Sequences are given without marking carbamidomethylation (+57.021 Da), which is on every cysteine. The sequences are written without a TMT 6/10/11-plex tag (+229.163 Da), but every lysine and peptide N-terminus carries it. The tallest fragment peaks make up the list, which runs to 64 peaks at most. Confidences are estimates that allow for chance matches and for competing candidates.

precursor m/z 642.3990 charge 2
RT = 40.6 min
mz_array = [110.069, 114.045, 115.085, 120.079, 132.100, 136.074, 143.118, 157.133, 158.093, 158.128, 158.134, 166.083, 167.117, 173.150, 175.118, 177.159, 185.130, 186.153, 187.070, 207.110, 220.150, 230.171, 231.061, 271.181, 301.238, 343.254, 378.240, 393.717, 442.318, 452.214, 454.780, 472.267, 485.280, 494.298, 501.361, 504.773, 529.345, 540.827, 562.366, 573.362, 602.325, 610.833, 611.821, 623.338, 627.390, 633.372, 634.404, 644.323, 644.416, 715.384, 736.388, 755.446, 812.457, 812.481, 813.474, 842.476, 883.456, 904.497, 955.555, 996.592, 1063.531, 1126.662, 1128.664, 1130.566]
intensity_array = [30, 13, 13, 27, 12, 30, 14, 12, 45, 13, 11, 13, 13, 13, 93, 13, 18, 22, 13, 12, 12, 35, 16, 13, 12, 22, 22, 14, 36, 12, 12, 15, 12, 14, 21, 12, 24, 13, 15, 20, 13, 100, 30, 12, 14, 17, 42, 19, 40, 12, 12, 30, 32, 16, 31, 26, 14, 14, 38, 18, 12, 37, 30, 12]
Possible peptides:
* VLSPEGIALR - 99%
Calculated mass: 1282.7812 Da
Precursor error: +1.8 ppm
Share of listed intensity explained: 29%
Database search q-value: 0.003
Precursor neutral mass: 1282.783 Da
Marked peaks: y1 at 175.118, y1-NH3 at 158.093, y9 at 955.555, b2 at 442.318, whole tag at 230.171, b5 at 755.446, y8 at 842.476, b3 at 529.345, a3 at 501.361, b8 at 996.592, b6 at 812.481, y2-NH3 at 271.181, a1 at 301.238

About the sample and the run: Sample conditions: organism: Haematococcus pluvialis; material: extracellular vesicles from culture medium; treatment: high light (350 µmol/m2/s) and sodium acetate (45 mM) stress; extract: exosome protein extraction kit, tryptic peptides; method: TMT labelling, HPLC fractionation, LC-MS/MS. The sample was digested using trypsin.